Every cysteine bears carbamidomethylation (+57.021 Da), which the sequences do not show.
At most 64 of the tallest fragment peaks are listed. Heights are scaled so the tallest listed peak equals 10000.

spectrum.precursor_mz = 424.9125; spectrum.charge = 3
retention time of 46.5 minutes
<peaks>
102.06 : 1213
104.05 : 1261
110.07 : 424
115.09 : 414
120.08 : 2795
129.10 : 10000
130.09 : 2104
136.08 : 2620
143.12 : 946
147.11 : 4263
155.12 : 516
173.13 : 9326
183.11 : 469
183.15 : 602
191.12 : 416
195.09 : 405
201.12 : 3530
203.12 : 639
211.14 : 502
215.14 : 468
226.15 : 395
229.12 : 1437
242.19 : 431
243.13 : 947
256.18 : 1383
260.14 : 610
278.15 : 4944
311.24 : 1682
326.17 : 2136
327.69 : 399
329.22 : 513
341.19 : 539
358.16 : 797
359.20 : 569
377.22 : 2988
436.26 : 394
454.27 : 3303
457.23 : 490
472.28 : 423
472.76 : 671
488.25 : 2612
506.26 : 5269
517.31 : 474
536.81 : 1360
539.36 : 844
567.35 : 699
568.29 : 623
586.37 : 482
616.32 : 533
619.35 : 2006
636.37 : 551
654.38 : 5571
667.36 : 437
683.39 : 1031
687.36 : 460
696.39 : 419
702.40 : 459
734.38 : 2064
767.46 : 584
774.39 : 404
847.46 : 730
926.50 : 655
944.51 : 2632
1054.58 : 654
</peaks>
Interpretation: SLKPLDIEVMK
Certainty: 99%
Mods: none; Elemental formula: C57H101N13O17S; Theoretical neutral mass: 1271.7159 Da; Mass error: -0.2 ppm; Share of listed intensity explained: 79%; Cleavages seen: 9 of 10; Protein's organism: Sordaria macrospora; Precursor neutral mass: 1271.716 Da; Peptide ends: one end was not made by the enzyme; Residues the ladder does not order: S1-L2
Peak annotations: 147.11 y1, 278.15 y2, 377.22 y3, 506.26 y4, 619.35 y5, 734.38 y6, 847.46 y7, 944.51 y8, 472.76 y8++, 536.81 y9++, 201.12 b2, 329.22 b3, 539.36 b5, 654.38 b6, 327.69 b6++, 129.10 y1-H2O, 130.09 y1-NH3, 260.14 y2-H2O, 488.25 y4-H2O, 926.50 y8-H2O, 183.11 b2-H2O, 636.37 b6-H2O, 173.13 a2, 183.15 int(PL-CO), 211.14 int(PL), 215.14 int(IE-CO), 226.15 int(KP), 229.12 int(LD), 242.19 int(LK), 243.13 int(IE), 326.17 int(PLD), 358.16 int(DIE), 454.27 int(KPLD), 457.23 int(DIEV), 667.36 int(PLDIEV), 102.06 immonium E, 104.05 immonium M

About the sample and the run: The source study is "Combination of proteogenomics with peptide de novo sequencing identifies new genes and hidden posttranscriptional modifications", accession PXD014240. The sample analysed here came from Sordaria macrospora. Protease used: trypsin.